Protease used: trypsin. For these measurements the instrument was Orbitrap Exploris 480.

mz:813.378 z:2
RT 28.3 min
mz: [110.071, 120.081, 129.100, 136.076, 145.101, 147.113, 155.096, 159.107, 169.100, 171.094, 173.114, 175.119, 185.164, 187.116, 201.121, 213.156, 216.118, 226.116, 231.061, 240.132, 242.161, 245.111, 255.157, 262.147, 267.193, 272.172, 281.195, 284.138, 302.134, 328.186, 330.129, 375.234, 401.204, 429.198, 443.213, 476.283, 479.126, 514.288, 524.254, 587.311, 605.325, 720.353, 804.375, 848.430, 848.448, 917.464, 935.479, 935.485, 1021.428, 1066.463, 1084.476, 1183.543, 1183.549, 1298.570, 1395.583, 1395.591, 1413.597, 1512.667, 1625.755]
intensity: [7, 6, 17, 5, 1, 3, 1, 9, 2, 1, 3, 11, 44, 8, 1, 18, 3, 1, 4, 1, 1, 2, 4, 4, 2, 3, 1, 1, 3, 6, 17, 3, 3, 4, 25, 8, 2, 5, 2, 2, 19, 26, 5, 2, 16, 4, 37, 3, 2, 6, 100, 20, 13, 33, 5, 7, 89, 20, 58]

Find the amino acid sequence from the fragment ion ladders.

The precursor's neutral mass is 1624.741 Da, given m/z 813.378 and charge 2+.

Here is the y series, read from the C-terminus and starting from water plus a proton (19.018):
y1 175.119: +156.101 = R
y3 375.234: +200.115 = possibly L/I + S, or T + V (order not shown)
y4 476.283: +101.049 = T
y5 605.325: +129.042 = E
y6 720.353: +115.028 = D
y7 848.448: +128.095 = K
y8 935.479: +87.031 = S
y9 1084.476: +148.997 = C(+45.99)
y10 1183.543: +99.067 = V
y11 1298.570: +115.027 = D
y12 1413.597: +115.027 = D
y13 1512.667: +99.070 = V
Gap between the last y ion and the whole peptide (MH+): 113.08 = L/I

Reading from the N-terminal end, the b series starts at a proton (1.007):
b ion 328.186: +327.179 = unidentified residues
b ion 443.213: +115.027 = D
b ion 1021.428: +578.215 = unidentified residues

What the steps support is LVDDVC(mmts)SKDET[200.115 Da]R; they leave the rest open. Each L may be isoleucine.

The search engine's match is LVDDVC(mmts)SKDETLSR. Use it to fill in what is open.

LS accounts for the 200.115 gap (calc. 200.116).
Its calculated mass is 1624.744 Da, and the precursor gives 1624.741.

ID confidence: almost certain, 99%
Ions assigned:
mz,ion
175.119,y1
185.164,a2
201.121,LS internal
231.061,DD internal
328.186,b3
330.129,VDD internal
375.234,y3
429.198,VDDV internal
443.213,b4
476.283,y4
479.126,DDVC(mmts) internal
587.311,y5-H2O
605.325,y5
720.353,y6
804.375,precursor-H2O++
848.448,y7
917.464,y8-H2O
935.479,y8
1021.428,b9
1066.463,y9-H2O
1084.476,y9
1183.543,y10
1298.570,y11
1395.591,y12-H2O
1413.597,y12
1512.667,y13
1625.755,precursor